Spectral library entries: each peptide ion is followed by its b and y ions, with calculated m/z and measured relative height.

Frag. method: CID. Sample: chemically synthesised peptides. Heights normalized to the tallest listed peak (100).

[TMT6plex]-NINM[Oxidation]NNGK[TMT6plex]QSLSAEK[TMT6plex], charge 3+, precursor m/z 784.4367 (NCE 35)
663.3875 (int. 100) [y4]
744.9033 (int. 50) [b9^2]
844.9614 (int. 50) [b11^2]
863.5035 (int. 50) [y6]
948.0065 (int. 50) [y13^2]
988.5172 (int. 50) [b14^2]

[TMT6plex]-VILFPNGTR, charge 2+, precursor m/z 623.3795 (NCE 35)
175.1190 (int. 1) [y1]
329.2386 (int. 52) [b1]
333.1881 (int. 3) [y3]
346.1797 (int. 1) [y6^2]
402.7218 (int. 10) [y7^2]
442.3227 (int. 47) [b2]
447.2310 (int. 2) [y4]
459.2638 (int. 3) [y8^2]
544.2838 (int. 32) [y5]
555.4067 (int. 63) [b3]
691.3522 (int. 39) [y6]
702.4752 (int. 74) [b4]
799.5280 (int. 2) [b5]
804.4363 (int. 54) [y7]
913.5709 (int. 9) [b6]
917.5203 (int. 100) [y8]
970.5923 (int. 5) [b7]
1071.6400 (int. 10) [b8]

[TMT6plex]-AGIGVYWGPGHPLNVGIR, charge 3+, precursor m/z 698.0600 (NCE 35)
288.2030 (int. 1) [y2]
301.2073 (int. 4) [b1]
345.2245 (int. 4) [y3]
358.2288 (int. 2) [b2]
384.7400 (int. 4) [y7^2]
444.2929 (int. 8) [y4]
453.2694 (int. 9) [y8^2]
471.3128 (int. 6) [b3]
481.7802 (int. 1) [y9^2]
528.3343 (int. 10) [b4]
530.3065 (int. 20) [y10^2]
558.8173 (int. 31) [y11^2]
627.4027 (int. 29) [b5]
651.8569 (int. 13) [y12^2]
662.8536 (int. 39) [b11^2]
671.4199 (int. 20) [y6]
711.3800 (int. 5) [b12^2]
733.3886 (int. 6) [y13^2]
767.9221 (int. 9) [b13^2]
768.4727 (int. 100) [y7]
782.9228 (int. 9) [y14^2]
790.4661 (int. 43) [b6]
811.4335 (int. 9) [y15^2]
824.9435 (int. 5) [b14^2]
867.9756 (int. 7) [y16^2]
874.4777 (int. 18) [b15^2]
896.4863 (int. 7) [y17^2]
902.9885 (int. 5) [b16^2]
905.5316 (int. 15) [y8]
959.5305 (int. 17) [b17^2]
962.5530 (int. 5) [y9]
976.5453 (int. 15) [b7]
1033.5668 (int. 22) [b8]
1059.6058 (int. 13) [y10]
1116.6272 (int. 10) [y11]
1187.6411 (int. 10) [b10]
1302.7065 (int. 1) [y12]
1324.7000 (int. 2) [b11]

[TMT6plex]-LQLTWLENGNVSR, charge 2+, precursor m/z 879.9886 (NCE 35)
262.1510 (int. 1) [y2]
343.2543 (int. 84) [b1]
361.2194 (int. 9) [y3]
388.1883 (int. 2) [y7^2]
444.7303 (int. 11) [y8^2]
471.3128 (int. 93) [b2]
475.2623 (int. 5) [y4]
532.2838 (int. 30) [y5]
584.3969 (int. 68) [b3]
588.2938 (int. 7) [y10^2]
644.8359 (int. 4) [y11^2]
646.3267 (int. 100) [y6]
685.4446 (int. 85) [b4]
708.8651 (int. 22) [y12^2]
775.3693 (int. 44) [y7]
888.4534 (int. 35) [y8]
984.6080 (int. 49) [b6]
1074.5327 (int. 88) [y9]
1113.6505 (int. 71) [b7]
1175.5803 (int. 95) [y10]
1227.6935 (int. 21) [b8]
1284.7150 (int. 17) [b9]
1288.6644 (int. 51) [y11]
1398.7579 (int. 28) [b10]
1416.7230 (int. 83) [y12]
1497.8263 (int. 12) [b11]
1584.8583 (int. 27) [b12]

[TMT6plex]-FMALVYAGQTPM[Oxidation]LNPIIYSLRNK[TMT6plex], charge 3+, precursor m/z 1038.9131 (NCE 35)
376.2757 (int. 29) [y1]
377.2386 (int. 14) [b1]
508.2791 (int. 14) [b2]
579.3162 (int. 29) [b3]
666.9137 (int. 57) [y9^2]
692.4003 (int. 57) [b4]
723.9351 (int. 14) [y10^2]
780.4772 (int. 14) [y11^2]
791.4687 (int. 100) [b5]
846.5359 (int. 29) [y5]
902.5212 (int. 71) [y13^2]
953.0451 (int. 57) [y14^2]
954.5320 (int. 71) [b6]
1009.5992 (int. 100) [y6]
1025.5691 (int. 57) [b7]
1045.5851 (int. 14) [y16^2]
1081.1036 (int. 57) [y17^2]
1082.5906 (int. 29) [b8]
1122.6832 (int. 43) [y7]
1162.6354 (int. 71) [y18^2]
1210.6492 (int. 14) [b9]
1212.1696 (int. 29) [y19^2]
1268.7115 (int. 14) [y20^2]
1304.2301 (int. 29) [y21^2]
1311.6969 (int. 71) [b10]
1332.8201 (int. 86) [y9]
1370.2318 (int. 29) [b22^2]
1446.8630 (int. 43) [y10]
1559.9470 (int. 14) [y11]

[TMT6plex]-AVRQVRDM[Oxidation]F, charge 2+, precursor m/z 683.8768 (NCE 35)
301.2073 (int. 1) [b1]
400.2757 (int. 3) [b2]
470.3061 (int. 24) [b6^2]
484.2426 (int. 3) [y7^2]
527.8196 (int. 100) [b7^2]
533.7767 (int. 1) [y8^2]
556.3768 (int. 7) [b3]
584.2497 (int. 2) [y4]
601.3373 (int. 24) [b8^2]
783.5038 (int. 2) [b5]
811.3767 (int. 3) [y6]
1054.6318 (int. 1) [b7]

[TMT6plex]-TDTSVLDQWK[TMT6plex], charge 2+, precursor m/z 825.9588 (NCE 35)
331.2179 (int. 5) [b1]
376.2757 (int. 19) [y1]
446.2448 (int. 32) [b2]
547.2925 (int. 8) [b3]
562.3550 (int. 13) [y2]
634.3245 (int. 14) [b4]
690.4136 (int. 81) [y3]
733.3929 (int. 24) [b5]
805.4406 (int. 18) [y4]
846.4770 (int. 13) [b6]
918.5247 (int. 22) [y5]
961.5040 (int. 100) [b7]
1017.5930 (int. 7) [y6]
1089.5625 (int. 13) [b8]
1104.6251 (int. 11) [y7]
1205.6727 (int. 31) [y8]
1275.6418 (int. 10) [b9]
1320.6997 (int. 6) [y9]

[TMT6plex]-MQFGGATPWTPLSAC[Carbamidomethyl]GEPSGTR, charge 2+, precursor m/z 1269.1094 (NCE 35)
361.2107 (int. 2) [b1]
489.2693 (int. 15) [b2]
517.2729 (int. 26) [y5]
636.3377 (int. 14) [b3]
646.3155 (int. 1) [y6]
693.3591 (int. 10) [b4]
703.3369 (int. 6) [y7]
750.3806 (int. 23) [b5]
821.4177 (int. 47) [b6]
863.3676 (int. 9) [y8]
894.4227 (int. 14) [y17^2]
922.4654 (int. 81) [b7]
922.9334 (int. 20) [y18^2]
934.4047 (int. 10) [y9]
1019.5182 (int. 2) [b8]
1021.4367 (int. 17) [y10]
1134.5208 (int. 4) [y11]
1205.5975 (int. 18) [b9]
1231.5736 (int. 72) [y12]
1306.6451 (int. 26) [b10]
1332.6212 (int. 23) [y13]
1516.7820 (int. 7) [b12]
1518.7006 (int. 4) [y14]
1603.8140 (int. 3) [b13]
1615.7533 (int. 100) [y15]
1674.8511 (int. 4) [b14]
1716.8010 (int. 19) [y16]
1787.8381 (int. 3) [y17]
1834.8818 (int. 2) [b15]
1844.8596 (int. 6) [y18]
1901.8810 (int. 13) [y19]

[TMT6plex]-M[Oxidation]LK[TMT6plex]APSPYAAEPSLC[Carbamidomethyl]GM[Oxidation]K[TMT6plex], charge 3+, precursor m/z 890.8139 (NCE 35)
376.2757 (int. 4) [y1]
377.2056 (int. 1) [b1]
427.2273 (int. 3) [y5^2]
459.7960 (int. 6) [b4^2]
519.2697 (int. 17) [y7^2]
551.8384 (int. 6) [b6^2]
580.3326 (int. 4) [y3]
681.8964 (int. 10) [b8^2]
717.4150 (int. 12) [b9^2]
740.3632 (int. 8) [y4]
752.9335 (int. 20) [b10^2]
784.8862 (int. 3) [y12^2]
817.4548 (int. 100) [b11^2]
853.4473 (int. 4) [y5]
865.9812 (int. 3) [b12^2]
876.9285 (int. 2) [y14^2]
909.4973 (int. 2) [b13^2]
918.5847 (int. 2) [b4]
940.4794 (int. 6) [y6]
966.0392 (int. 3) [b14^2]
1037.5321 (int. 48) [y7]
1046.0546 (int. 4) [b15^2]
1091.0760 (int. 2) [y16^2]
1102.6694 (int. 10) [b6]
1148.0830 (int. 4) [b17^2]
1166.5747 (int. 6) [y8]
1237.6118 (int. 6) [y9]
1308.6489 (int. 3) [y10]
1504.8597 (int. 2) [b10]
1568.7650 (int. 1) [y12]
1633.9023 (int. 4) [b11]

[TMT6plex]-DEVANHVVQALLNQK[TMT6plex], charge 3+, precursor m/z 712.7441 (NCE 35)
376.2757 (int. 18) [y1]
448.2272 (int. 32) [b6^2]
497.7614 (int. 37) [b7^2]
504.3343 (int. 12) [y2]
547.2956 (int. 29) [b8^2]
611.3249 (int. 38) [b9^2]
618.3773 (int. 39) [y3]
644.3453 (int. 2) [b4]
646.8434 (int. 100) [b10^2]
689.9221 (int. 16) [y10^2]
703.3855 (int. 19) [b11^2]
731.4613 (int. 31) [y4]
746.9435 (int. 2) [y11^2]
758.3882 (int. 10) [b5]
759.9275 (int. 51) [b12^2]
816.9490 (int. 24) [b13^2]
844.5453 (int. 19) [y5]
880.9783 (int. 23) [b14^2]
895.4471 (int. 3) [b6]
896.5176 (int. 3) [y14^2]
915.5825 (int. 11) [y6]
994.5155 (int. 5) [b7]
1043.6411 (int. 10) [y7]
1093.5840 (int. 3) [b8]
1142.7095 (int. 14) [y8]

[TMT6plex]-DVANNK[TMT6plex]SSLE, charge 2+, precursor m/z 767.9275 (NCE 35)
345.1971 (int. 45) [b1]
444.2656 (int. 18) [b2]
515.3027 (int. 16) [b3]
550.8268 (int. 30) [b6^2]
594.3429 (int. 36) [b7^2]
595.8326 (int. 3) [y9^2]
629.3456 (int. 46) [b4]
637.8589 (int. 73) [b8^2]
694.4009 (int. 100) [b9^2]
743.3885 (int. 13) [b5]
792.4664 (int. 10) [y5]
906.5094 (int. 13) [y6]
1020.5523 (int. 17) [y7]
1091.5895 (int. 25) [y8]
1100.6465 (int. 4) [b6]
1187.6785 (int. 1) [b7]
1190.6578 (int. 34) [y9]